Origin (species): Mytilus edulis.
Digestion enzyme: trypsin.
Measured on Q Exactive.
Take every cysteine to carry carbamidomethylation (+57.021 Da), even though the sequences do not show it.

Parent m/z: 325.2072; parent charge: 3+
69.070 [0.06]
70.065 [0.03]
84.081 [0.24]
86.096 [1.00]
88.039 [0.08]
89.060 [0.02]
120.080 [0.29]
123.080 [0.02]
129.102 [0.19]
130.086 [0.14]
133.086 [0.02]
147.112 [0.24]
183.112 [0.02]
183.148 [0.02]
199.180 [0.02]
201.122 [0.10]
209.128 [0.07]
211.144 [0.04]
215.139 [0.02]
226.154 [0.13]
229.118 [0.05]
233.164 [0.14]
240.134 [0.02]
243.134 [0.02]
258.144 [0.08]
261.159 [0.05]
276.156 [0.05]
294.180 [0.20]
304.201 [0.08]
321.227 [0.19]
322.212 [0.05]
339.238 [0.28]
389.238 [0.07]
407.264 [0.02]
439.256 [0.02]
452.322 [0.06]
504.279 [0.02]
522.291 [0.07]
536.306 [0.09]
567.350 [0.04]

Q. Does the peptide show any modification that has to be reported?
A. No, there is none to report.

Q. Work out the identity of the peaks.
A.
147.112 y1
294.180 y2
407.264 y3
522.291 y4
226.154 b2
339.238 b3
452.322 b4
567.350 b5
129.102 y1-H2O
130.086 y1-NH3
504.279 y4-H2O
209.128 b2-NH3
321.227 b3-H2O
322.212 b3-NH3
183.148 internal PL-CO
201.122 internal ID-CO
211.144 internal PL
229.118 internal ID
233.164 internal LF-CO
261.159 internal LF
439.256 internal PLID
70.065 P immonium
84.081 K-NH3 immonium
86.096 L/I immonium
88.039 D immonium
120.080 F immonium

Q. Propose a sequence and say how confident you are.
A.
  KPLIDLFK - firm, 99%